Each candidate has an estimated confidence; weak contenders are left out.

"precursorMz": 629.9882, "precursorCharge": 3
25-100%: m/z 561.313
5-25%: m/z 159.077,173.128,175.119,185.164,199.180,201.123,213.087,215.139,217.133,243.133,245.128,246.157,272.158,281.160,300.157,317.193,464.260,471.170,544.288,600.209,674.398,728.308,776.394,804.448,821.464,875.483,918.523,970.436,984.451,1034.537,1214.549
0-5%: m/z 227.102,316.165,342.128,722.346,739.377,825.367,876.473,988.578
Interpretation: IEKPDEEEPFIPFAAR [99%]
PTMs: none
Theoretical neutral mass: 1886.9414 Da
Error: +0.7 ppm
Share of listed intensity explained: 73%
Cleavages seen: 9 of 15
Protein's organism: Ruegeria pomeroyi
Observed mass: 1886.943 Da
Peak annotations:
175.119	y1
213.087	int. PD
215.139	a2
217.133	int. PF-CO
227.102	int. EP
243.133	b2
245.128	int. PF
246.157	y2
281.160	y5++
316.165	int. PFA
317.193	y3
342.128	int. PDE
464.260	y4
471.170	int. PDEE
544.288	y5-NH3
561.313	y5
674.398	y6
804.448	y7-NH3
821.464	y7
918.523	y8
970.436	b8
1214.549	b10

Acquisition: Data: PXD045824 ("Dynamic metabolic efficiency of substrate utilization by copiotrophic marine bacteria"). Species in the dataset: Alteromonas macleodii and Ruegeria pomeroyi DSS-3. Conditions of this sample: strain: DSS-3; material: cells; medium: acetate. The peptides come from proteins digested with trypsin. Instrument = Orbitrap Fusion.